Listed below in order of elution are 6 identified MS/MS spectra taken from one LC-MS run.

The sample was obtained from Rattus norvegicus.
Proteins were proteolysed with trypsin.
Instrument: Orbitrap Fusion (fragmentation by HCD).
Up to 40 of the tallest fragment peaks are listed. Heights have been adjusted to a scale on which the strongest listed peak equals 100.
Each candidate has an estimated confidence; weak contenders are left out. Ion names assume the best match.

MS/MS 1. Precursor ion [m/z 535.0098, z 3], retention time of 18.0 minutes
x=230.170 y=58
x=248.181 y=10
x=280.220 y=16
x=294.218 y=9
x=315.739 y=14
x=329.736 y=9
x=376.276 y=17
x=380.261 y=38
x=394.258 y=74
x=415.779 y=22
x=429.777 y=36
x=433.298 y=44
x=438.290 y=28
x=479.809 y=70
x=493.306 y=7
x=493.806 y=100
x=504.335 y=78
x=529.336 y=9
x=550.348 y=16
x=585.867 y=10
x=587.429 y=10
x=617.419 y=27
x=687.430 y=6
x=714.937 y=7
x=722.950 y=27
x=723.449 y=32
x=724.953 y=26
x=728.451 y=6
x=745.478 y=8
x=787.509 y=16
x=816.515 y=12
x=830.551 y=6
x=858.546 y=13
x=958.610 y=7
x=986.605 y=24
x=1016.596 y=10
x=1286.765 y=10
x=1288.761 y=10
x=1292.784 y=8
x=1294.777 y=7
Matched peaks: 230.17: intact tag; 294.22: b1 2+; 329.74: b2 2+; 376.28: y1; 394.26: b3 2+; 429.78: b4 2+; 433.30: y2; 493.81: b5 2+; 504.34: y3; 529.34: p-NH3 3+; 550.35: b6 2+; 585.87: b7 2+; 587.43: b1; 617.42: y4; 728.45: y5-NH3; 745.48: y5; 787.51: b3; 816.52: y6; 830.55: a4; 858.55: b4; 958.61: a5; 986.61: b5; 1016.60: y8
Best candidate: (+229.16)-K(+229.16)AEAQIAGK(+229.16), probability 99%

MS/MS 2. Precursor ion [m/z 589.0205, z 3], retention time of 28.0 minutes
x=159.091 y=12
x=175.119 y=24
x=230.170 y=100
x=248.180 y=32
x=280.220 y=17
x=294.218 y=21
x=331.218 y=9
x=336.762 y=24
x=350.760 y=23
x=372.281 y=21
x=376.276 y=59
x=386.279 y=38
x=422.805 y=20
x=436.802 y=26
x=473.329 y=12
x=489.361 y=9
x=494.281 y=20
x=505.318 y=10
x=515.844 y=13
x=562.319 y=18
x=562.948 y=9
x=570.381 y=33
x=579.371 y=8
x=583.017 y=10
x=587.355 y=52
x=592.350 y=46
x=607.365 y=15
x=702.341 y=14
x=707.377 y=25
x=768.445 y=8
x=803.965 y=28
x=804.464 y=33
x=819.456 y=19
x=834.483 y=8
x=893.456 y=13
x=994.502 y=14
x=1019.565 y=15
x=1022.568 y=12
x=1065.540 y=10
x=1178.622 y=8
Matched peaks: 159.09: immonium W; 230.17: intact tag; 294.22: b1 2+; 350.76: b2 2+; 376.28: y1; 386.28: b3 2+; 436.80: b4 2+; 505.32: y2; 583.02: p-H2O 3+; 587.36: b6 2+; 592.35: y3; 707.38: y4; 893.46: y5; 994.50: y6; 1065.54: y7; 1178.62: y8
Best candidate: (+229.16)-K(+229.16)LATWDSEK(+229.16), probability 99%

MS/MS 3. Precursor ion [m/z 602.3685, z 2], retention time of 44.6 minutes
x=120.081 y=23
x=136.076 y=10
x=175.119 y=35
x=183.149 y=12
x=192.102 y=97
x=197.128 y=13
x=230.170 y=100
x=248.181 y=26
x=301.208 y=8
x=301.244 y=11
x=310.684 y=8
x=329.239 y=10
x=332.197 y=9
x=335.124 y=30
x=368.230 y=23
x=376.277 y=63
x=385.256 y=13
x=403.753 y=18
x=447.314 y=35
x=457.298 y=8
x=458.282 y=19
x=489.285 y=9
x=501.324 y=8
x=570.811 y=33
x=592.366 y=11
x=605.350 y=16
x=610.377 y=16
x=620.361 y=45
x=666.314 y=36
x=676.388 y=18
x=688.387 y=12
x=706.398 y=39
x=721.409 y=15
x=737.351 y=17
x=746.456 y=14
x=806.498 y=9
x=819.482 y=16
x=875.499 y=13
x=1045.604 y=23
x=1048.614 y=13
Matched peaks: 120.08: immonium F; 175.12: y1; 230.17: intact tag; 301.24: a1; 329.24: b1; 368.23: y3-NH3; 385.26: y3; 458.28: b2; 605.35: b3; 688.39: b4-H2O; 706.40: b4; 746.46: y6; 819.48: b5; 875.50: y7
Best candidate: (+229.16)-VEFTIPLR, probability 99%

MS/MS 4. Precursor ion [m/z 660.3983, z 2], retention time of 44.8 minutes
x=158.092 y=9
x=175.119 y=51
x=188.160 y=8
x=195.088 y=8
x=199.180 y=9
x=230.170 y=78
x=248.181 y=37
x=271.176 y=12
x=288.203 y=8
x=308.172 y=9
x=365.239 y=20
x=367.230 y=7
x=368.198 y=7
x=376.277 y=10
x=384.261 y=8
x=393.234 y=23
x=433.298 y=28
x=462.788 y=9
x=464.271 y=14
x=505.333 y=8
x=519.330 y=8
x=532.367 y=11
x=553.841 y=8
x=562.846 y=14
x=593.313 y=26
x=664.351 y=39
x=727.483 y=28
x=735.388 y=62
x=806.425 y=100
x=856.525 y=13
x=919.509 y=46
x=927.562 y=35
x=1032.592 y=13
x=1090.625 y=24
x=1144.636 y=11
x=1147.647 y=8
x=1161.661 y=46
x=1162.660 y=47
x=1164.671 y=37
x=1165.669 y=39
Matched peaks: 158.09: y1-NH3; 175.12: y1; 230.17: intact tag; 271.18: y2-NH3; 288.20: y2; 365.24: a1; 384.26: y3-NH3; 393.23: b1; 464.27: b2; 593.31: b3; 664.35: b4; 727.48: y7; 735.39: b5; 806.43: b6; 856.53: y8; 919.51: b7; 927.56: y9; 1032.59: b8
Best candidate: (+229.16)-YAEAAALLIR, probability 99%

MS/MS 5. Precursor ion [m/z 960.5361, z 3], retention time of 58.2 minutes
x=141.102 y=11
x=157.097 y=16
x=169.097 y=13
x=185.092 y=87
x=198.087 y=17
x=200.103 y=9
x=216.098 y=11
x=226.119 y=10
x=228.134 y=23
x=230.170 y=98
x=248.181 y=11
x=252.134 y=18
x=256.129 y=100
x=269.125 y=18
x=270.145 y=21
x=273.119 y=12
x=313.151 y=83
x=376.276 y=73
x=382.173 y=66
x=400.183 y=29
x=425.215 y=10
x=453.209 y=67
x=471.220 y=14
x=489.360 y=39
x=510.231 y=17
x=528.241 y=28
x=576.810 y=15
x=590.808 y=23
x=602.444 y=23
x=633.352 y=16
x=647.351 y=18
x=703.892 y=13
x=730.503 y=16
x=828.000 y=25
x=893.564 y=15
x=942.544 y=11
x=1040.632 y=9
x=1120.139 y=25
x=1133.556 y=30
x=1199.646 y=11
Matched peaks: 141.10: internal PA-CO; 157.10: a2; 169.10: internal PA; 185.09: b2; 198.09: internal AGS-H2O; 200.10: internal AAG; 216.10: internal AGS; 228.13: a3; 230.17: intact tag; 252.13: internal PAT-H2O; 256.13: b3; 270.15: internal PAT; 273.12: internal GSAG; 313.15: b4; 376.28: y1; 382.17: b5-H2O; 400.18: b5; 453.21: b6-H2O; 471.22: b6; 489.36: y2; 510.23: b7-H2O; 528.24: b7; 602.44: y3; 730.50: y4; 828.00: y9 2+; 893.56: y5; 1040.63: y6; 1120.14: y15 2+
Best candidate: (+42.01)-AAAGSAGLPATISDK(+229.16)QEFYQLLK(+229.16), probability 99%

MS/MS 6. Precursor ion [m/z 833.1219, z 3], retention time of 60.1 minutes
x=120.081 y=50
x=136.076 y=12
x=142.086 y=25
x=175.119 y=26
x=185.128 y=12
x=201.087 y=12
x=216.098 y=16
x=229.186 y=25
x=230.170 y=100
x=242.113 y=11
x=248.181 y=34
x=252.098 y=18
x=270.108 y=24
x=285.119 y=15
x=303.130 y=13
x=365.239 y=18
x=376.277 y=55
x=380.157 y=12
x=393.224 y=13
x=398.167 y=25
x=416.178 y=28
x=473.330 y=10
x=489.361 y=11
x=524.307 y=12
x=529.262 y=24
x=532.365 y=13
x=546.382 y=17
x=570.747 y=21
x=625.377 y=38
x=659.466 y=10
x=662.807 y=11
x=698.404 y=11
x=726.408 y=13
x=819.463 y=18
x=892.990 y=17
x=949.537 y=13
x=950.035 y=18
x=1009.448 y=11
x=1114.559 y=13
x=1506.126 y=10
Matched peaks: 120.08: immonium F; 175.12: y1; 201.09: b2; 230.17: intact tag; 270.11: b3-H2O; 285.12: internal SSQ-H2O; 303.13: internal SSQ; 393.22: y3; 398.17: b4-H2O; 416.18: b4; 529.26: b5; 625.38: y9 2+; 726.41: y11 2+; 819.46: y13 2+; 892.99: y14 2+; 949.54: y15 2+; 950.04: y15 2+ 13C
Best candidate: (+42.01)-ASSQLALFSVSDK(+229.16)TGLVEFAR, probability 99%